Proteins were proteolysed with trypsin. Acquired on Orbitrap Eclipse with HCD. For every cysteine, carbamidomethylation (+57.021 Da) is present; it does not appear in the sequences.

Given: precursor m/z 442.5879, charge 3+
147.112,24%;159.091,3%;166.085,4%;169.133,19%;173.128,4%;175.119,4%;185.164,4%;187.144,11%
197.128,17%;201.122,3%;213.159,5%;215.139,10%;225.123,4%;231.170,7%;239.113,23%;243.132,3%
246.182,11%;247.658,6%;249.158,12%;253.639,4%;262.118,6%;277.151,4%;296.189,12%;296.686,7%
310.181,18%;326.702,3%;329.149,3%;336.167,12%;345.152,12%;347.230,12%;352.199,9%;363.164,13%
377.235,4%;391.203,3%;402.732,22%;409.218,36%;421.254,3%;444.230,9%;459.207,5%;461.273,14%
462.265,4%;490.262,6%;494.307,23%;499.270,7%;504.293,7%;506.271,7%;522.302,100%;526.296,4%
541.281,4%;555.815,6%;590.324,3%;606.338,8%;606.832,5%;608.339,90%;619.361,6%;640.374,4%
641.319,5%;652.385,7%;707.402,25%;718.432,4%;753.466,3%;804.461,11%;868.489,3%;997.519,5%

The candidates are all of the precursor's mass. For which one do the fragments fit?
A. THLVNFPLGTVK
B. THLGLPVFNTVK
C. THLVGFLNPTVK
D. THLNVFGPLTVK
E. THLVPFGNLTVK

B: THLGLPVFNTVK. Matched fragment ions of the b and y series: 7 for A, 17 for B, 7 for C, 7 for D and 7 for E.

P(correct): 99%
Assigned peaks:
- 147.112: y1
- 246.182: y2
- 347.230: y3
- 461.273: y4
- 608.339: y5
- 707.402: y6
- 804.461: y7
- 402.732: y7++
- 239.113: b2
- 352.199: b3
- 409.218: b4
- 522.302: b5
- 619.361: b6
- 310.181: b6++
- 718.432: b7
- 490.262: b9++
- 590.324: b11++
- 391.203: b4-H2O
- 504.293: b5-H2O
- 494.307: a5
- 169.133: int PV-CO
- 173.128: int TV-CO
- 197.128: int PV
- 201.122: int TV
- 262.118: int FN
- 345.152: int FNT-H2O
- 363.164: int FNT
- 421.254: int HLGL